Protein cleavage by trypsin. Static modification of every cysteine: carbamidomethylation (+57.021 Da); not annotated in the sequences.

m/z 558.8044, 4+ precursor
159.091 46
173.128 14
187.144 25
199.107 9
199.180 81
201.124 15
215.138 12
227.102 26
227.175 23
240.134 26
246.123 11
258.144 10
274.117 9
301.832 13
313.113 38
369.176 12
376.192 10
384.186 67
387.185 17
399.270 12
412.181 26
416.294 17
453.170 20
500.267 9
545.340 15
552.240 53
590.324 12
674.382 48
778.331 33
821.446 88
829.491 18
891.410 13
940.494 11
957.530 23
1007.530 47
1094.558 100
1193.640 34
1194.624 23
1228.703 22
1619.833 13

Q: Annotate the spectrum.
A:
mz,ion
416.294,y3+
545.340,y4+
674.382,y5+
821.446,y6+
1007.530,y7+
1094.558,y8+
1193.640,y9+
1619.833,y13+
227.175,b2+
940.494,b8+
399.270,y3-NH3+
199.180,a2+
173.128,int TV-CO
199.107,int EP-CO
201.124,int TV
227.102,int EP
240.134,int EK-H2O
246.123,int SW-CO
258.144,int EK
274.117,int SW
369.176,int EKE-H2O
387.185,int EKE
500.267,int LEKE
159.091,imm W

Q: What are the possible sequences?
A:
1) LLEKEPETVVSWFEELRK (99%)
Probable co-eluting peptide: HGEEVPELLGTIQNELGIRK [z=4] - b4+ 453.170, b5+ 552.240, b7+ 778.331, y7+ 829.491, y11+ 1228.703